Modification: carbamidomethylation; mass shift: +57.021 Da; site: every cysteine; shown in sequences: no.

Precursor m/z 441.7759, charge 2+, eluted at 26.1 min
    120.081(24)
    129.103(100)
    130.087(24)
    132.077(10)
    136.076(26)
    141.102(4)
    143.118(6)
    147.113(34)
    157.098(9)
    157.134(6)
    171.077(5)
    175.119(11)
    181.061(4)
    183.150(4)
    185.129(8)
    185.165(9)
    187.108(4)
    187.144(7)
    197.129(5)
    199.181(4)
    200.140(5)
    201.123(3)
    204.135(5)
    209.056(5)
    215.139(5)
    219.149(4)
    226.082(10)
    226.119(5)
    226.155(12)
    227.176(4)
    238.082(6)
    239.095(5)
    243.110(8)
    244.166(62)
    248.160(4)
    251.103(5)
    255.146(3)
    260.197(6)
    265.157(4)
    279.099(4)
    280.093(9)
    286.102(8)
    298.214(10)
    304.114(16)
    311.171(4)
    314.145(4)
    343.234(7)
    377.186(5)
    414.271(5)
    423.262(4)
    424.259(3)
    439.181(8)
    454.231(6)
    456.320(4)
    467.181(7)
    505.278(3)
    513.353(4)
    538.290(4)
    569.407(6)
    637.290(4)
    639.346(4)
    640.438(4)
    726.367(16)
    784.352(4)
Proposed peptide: NQAILVPK
Assignment confidence: 0.99
Modified residues: none
Chemical formula: C40H71N11O11
Monoisotopic mass: 881.5335 Da
Precursor error: +4.3 ppm
Matched intensity: 46%
Cleavages seen: 6 of 7
Neutral mass: 881.537 Da
Ions assigned: {"y1-H2O": 129.103, "y1-NH3": 130.087, "y1": 147.113, "b2-NH3": 226.082, "y2-H2O": 226.155, "b2": 243.110, "y2": 244.166, "internal-AIL": 298.214, "b3": 314.145, "y3": 343.234, "y4": 456.320, "y5": 569.407, "y6": 640.438}

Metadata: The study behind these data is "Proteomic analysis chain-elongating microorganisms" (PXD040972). The protease used was trypsin. Instrument: Q Exactive; fragmentation: HCD.